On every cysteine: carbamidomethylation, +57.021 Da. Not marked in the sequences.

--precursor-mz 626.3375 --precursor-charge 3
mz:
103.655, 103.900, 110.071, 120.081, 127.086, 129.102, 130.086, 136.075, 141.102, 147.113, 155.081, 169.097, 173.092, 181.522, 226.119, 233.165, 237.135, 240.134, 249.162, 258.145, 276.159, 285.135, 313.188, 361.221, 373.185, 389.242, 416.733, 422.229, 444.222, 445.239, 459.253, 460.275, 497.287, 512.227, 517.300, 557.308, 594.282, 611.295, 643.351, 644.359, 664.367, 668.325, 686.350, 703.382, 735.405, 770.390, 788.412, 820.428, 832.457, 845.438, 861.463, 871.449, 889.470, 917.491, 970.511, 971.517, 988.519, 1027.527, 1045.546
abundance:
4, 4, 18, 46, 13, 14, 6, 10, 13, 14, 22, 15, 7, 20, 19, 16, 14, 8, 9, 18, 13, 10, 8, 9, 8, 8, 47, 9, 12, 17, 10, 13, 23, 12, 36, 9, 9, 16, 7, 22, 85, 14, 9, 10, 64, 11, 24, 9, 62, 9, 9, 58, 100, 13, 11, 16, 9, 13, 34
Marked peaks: b8 (889.470); y6 (664.367); y7 (735.405); y8 (832.457); b8-18 (871.449); y8^2 (416.733); immonium F (120.081); y5 (517.300); b10 (1045.546); b7 (788.412); b4 (497.287); int(GP) (155.081); b5 (644.359); int(GPA) (226.119); immonium H (110.071); y2-18 (258.145); b8^2 (445.239); y10-17 (971.517); a2 (233.165); int(PA) (169.097); y1-18 (129.102); int(VH) (237.135); y1 (147.113); y4 (460.275); int(GP-28) (127.086); y2 (276.159); b10-18 (1027.527); int(PA-28) (141.102); int(PAFGA) (444.222); b9-18 (970.511); b7-18 (770.390); int(HF) (285.135); a8 (861.463); int(PAFGAI) (557.308); b9 (988.519); int(GPAF) (373.185); y3 (389.242); y1-17 (130.086)
Call: FIVHFSGTVGPAFGAIEK (confident)
Elemental formula: C90H133N21O23; Error: +1.3 ppm; Intensity explained: 82%; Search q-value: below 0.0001; From protein: Glutamate/leucine/phenylalanine/valine dehydrogenase family protein (TGME49_249390, S8EVN8); Location: 514-531; Observed mass: 1875.991 Da; Order taken from the database: F1-H4, S6-G7

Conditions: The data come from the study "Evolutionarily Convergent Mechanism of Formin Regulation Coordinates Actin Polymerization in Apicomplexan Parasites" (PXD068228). Taxonomy: Toxoplasma gondii ME49. Bead-bound proteins boiled in reducing buffer, partly separated on 12% Bis-Tris gel, Coomassie-stained, excised, reduced, alkylated, trypsin-digested in gel; 2 h C18 nanoLC on Orbitrap Eclipse, data-dependent HCD MS2. Recorded for this sample: strain: ME49; extract: in-gel tryptic digest. Digestion was done with trypsin. MS/MS acquired on Orbitrap Eclipse.